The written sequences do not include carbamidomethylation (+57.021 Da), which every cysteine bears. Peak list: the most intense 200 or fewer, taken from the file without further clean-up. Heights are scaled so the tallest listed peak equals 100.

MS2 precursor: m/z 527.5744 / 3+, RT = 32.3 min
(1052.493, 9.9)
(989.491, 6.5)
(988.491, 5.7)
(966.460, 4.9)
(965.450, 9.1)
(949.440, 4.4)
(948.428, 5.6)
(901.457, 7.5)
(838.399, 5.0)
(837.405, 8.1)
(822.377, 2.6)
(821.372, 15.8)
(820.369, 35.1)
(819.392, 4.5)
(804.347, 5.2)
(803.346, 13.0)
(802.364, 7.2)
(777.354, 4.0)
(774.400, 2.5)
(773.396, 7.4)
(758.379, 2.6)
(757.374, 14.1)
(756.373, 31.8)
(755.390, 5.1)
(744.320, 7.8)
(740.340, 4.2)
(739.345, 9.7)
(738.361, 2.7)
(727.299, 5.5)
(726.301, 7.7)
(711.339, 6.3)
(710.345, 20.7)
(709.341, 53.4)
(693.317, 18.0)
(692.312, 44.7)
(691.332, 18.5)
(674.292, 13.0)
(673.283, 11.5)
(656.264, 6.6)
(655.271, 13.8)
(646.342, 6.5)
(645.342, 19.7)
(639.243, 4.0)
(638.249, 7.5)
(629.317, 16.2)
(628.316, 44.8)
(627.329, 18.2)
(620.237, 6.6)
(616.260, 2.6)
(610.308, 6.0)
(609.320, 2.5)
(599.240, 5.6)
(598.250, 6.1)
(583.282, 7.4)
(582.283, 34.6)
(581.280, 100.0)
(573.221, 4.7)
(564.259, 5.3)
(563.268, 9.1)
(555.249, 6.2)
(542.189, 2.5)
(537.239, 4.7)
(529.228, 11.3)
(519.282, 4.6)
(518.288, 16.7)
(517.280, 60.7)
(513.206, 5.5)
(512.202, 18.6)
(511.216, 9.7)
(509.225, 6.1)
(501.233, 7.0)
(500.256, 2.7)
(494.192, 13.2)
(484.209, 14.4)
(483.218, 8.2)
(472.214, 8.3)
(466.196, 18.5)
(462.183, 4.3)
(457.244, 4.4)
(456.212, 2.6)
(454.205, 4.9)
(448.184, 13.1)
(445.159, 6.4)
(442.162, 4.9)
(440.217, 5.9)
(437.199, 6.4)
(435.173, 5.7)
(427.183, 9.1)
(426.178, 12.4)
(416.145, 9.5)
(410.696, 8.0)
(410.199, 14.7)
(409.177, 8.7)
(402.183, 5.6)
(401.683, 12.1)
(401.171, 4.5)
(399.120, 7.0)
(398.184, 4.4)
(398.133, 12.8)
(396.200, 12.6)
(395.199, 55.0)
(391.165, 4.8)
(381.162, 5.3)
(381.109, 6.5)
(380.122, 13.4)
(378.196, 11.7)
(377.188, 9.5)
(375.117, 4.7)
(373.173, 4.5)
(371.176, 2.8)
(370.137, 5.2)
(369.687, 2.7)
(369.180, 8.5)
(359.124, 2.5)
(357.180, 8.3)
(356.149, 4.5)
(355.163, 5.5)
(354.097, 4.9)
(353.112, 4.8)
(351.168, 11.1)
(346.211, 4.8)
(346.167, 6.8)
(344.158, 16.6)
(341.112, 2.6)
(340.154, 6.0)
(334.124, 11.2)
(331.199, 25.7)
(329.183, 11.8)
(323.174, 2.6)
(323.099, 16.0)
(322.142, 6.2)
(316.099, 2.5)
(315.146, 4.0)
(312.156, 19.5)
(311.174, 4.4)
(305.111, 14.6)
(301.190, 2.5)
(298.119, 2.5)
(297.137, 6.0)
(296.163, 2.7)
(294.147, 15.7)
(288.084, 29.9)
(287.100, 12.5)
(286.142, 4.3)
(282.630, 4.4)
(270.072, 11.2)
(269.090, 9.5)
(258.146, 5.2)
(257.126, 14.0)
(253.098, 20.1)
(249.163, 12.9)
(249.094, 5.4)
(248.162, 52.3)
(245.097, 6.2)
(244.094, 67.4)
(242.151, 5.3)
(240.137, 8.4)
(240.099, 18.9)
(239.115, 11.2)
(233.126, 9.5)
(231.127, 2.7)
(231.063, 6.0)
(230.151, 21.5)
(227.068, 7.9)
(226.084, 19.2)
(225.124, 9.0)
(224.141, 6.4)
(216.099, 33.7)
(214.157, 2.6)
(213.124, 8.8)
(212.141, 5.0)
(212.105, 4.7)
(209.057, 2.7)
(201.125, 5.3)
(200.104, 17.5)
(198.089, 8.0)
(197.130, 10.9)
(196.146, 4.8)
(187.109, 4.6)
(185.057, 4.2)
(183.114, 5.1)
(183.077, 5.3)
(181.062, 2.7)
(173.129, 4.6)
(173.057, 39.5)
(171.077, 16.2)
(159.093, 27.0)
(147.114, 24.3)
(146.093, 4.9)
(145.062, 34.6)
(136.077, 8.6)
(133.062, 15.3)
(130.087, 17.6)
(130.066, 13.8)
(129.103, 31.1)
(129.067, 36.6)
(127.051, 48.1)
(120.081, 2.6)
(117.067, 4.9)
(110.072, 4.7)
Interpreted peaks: 147.114 y1 +K; 248.162 y2 +T; 395.199 y3 +M[Oxidation]; 581.280 y4 +W; 709.341 y5 +Q; 837.405 y6 +Q; 965.450 y8 +GA; 1052.493 y9 +S; 173.057 b2 +GD; 288.084 b3 +D; 416.145 b4 +Q; 529.228 b5 +L; 616.260 b6 +S; 673.283 b7 +G; 744.320 b8 +A; 129.103 y1-H2O; 130.087 y1-NH3; 230.151 y2-H2O; 331.199 y3-CH4SO; 377.188 y3-H2O; 517.280 y4-CH4SO; 563.268 y4-H2O; 282.630 y4-NH3++; 645.342 y5-CH4SO; 691.332 y5-H2O; 692.312 y5-NH3; 346.167 y5-H2O++; 773.396 y6-CH4SO; 819.392 y6-H2O; 820.369 y6-NH3; 410.199 y6-H2O++; 901.457 y8-CH4SO; 948.428 y8-NH3; 988.491 y9-CH4SO; 270.072 b3-H2O; 398.133 b4-H2O; 399.120 b4-NH3; 511.216 b5-H2O; 512.202 b5-NH3; 598.250 b6-H2O; 599.240 b6-NH3; 655.271 b7-H2O; 145.062 a2; 501.233 a5; 129.067 int. GA; 173.129 int. LS-CO; 183.114 int. LS-H2O; 198.089 int. SGA-H2O; 200.104 int. AQ; 201.125 int. LS; 214.157 int. QL-CO; 216.099 int. SGA; 231.063 int. DD; 240.137 int. LSG-H2O; 242.151 int. QL; 244.094 int. DQ; 249.094 int. M[Oxidation]T; 257.126 int. QQ; 258.146 int. LSG; 311.174 int. QLS-H2O; 315.146 int. QW; 329.183 int. QLS; 334.124 int. WM[Oxidation]; 344.158 int. SGAQ; 357.180 int. DQL; 359.124 int. DDQ; 435.173 int. WM[Oxidation]T; 462.183 int. QWM[Oxidation]; 159.093 imm(W); 245.097 int. DQ M+1; 249.163 y2 M+1; 396.200 y3 M+1; 513.206 b5-NH3 M+1; 518.288 y4-CH4SO M+1; 582.283 y4 M+1; 583.282 y4 M+2; 646.342 y5-CH4SO M+1; 693.317 y5-NH3 M+1; 710.345 y5 M+1; 774.400 y6-CH4SO M+1; 821.372 y6-NH3 M+1; 822.377 y6-NH3 M+2; 966.460 y8 M+1; 989.491 y9-CH4SO M+1
Peptide: GDDQLSGAQQWM[Oxidation]TK
Reliability: 0.99
PTMs: oxidation on M12 | Chemical formula: C65H101N19O25S | Calculated monoisotopic mass: 1579.6937 Da | Precursor mass error: +4.9 ppm | Backbone bonds with an ion: 12 of 13 | Observed mass: 1579.701 Da

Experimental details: Species sampled: Homo sapiens. Protease used: trypsin. Fragmented by HCD.